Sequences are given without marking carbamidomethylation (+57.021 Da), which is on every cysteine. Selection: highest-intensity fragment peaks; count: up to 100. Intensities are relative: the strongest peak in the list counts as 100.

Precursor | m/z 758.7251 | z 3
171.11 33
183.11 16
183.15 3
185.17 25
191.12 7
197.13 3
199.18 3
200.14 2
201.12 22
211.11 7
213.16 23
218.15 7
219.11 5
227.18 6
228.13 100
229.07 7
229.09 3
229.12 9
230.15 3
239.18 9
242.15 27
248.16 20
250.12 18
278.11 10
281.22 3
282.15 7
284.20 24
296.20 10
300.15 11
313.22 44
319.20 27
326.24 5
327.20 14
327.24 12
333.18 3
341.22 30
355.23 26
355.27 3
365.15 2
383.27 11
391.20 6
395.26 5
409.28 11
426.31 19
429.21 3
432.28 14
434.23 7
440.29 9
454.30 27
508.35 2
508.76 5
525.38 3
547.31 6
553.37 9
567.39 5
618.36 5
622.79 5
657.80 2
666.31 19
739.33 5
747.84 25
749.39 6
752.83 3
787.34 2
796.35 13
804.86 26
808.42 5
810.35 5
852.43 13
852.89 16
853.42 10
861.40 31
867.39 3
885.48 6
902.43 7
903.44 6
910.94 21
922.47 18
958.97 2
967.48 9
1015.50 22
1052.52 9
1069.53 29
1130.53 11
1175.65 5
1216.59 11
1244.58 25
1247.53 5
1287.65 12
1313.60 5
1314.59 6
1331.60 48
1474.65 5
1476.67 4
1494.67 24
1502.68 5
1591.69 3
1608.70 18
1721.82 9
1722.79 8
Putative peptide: VAGLLVLNYSNDYN(-17.03)HWLATK
Confidence in the match: 0.75
Observed mass: 2273.153 Da
Identified fragments: 171.11 = b2, 185.17 = int. LV-CO, 199.18 = int. LL-CO, 200.14 = a3, 213.16 = int. LV, 227.18 = int. LL, 228.13 = b3, 230.15 = y2-H2O, 242.15 = int. AGL, 248.16 = y2, 250.12 = int. NY-CO, 278.11 = int. NY, 284.20 = int. GLL, 313.22 = a4, 319.20 = y3, 326.24 = int. LLV, 327.20 = int. VLN, 341.22 = b4, 355.23 = int. AGLL, 365.15 = int. NYS, 383.27 = int. GLLV, 391.20 = int. LNY, 426.31 = a5, 432.28 = y4, 440.29 = int. LVLN, 454.30 = b5, 525.38 = a6, 553.37 = b6, 618.36 = y5, 622.79 = y10++, 657.80 = y11-NH3++, 666.31 = y11++, 747.84 = y12++, 796.35 = y13-NH3++, 804.86 = y13++, 852.89 = y14-NH3++, 861.40 = y14++, 902.43 = y15-NH3++, 910.94 = y15++, 958.97 = y16-NH3++, 967.48 = y16++, 1015.50 = y8, 1052.52 = y18++, 1130.53 = y9, 1244.58 = y10, 1313.60 = y11-H2O, 1314.59 = y11-NH3, 1331.60 = y11, 1476.67 = y12-H2O, 1494.67 = y12, 1591.69 = y13-NH3, 1608.70 = y13

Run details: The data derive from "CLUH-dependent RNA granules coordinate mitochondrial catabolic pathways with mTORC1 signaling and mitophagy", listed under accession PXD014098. The sample material stems from Mus musculus. Sample conditions: material: primary hepatocytes; genotype: liver-specific Cluh knockout. The protease used was trypsin. Instrument: Q Exactive, HCD.